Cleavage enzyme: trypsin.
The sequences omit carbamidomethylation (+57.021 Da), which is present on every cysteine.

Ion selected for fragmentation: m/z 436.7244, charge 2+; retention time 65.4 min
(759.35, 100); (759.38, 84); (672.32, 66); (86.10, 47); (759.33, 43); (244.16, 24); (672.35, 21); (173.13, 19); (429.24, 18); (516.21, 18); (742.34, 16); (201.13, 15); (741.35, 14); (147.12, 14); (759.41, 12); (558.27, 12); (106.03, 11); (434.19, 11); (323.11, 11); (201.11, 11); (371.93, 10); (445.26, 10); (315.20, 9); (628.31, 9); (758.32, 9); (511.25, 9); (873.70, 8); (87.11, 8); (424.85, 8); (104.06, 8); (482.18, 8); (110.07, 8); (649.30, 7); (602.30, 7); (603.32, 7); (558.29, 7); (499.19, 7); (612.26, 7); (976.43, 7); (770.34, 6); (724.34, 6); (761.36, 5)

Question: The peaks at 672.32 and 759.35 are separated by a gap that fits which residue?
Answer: With a residue mass of 87.03, serine (S) matches the gap of 87.03.

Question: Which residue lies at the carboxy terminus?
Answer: The residue is lysine (K).

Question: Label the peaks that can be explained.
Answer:
a2 173.13
y2 244.16
y3 315.20
y4 429.24
b6-NH3 612.26
y6 672.32
y7-H2O 741.35
y7-NH3 742.34
y7 759.35

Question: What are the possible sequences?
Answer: ISNENAPK - 0.99

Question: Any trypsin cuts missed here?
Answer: None were missed.

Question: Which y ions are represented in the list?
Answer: y2, y3, y4, y6 and y7.

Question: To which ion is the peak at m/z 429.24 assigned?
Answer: m/z 429.24 is y4: the last 4 residues (NAPK), charge 1+.

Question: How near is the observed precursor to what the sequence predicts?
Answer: The mass error is -6.5 ppm, as the calculated m/z is 436.7272.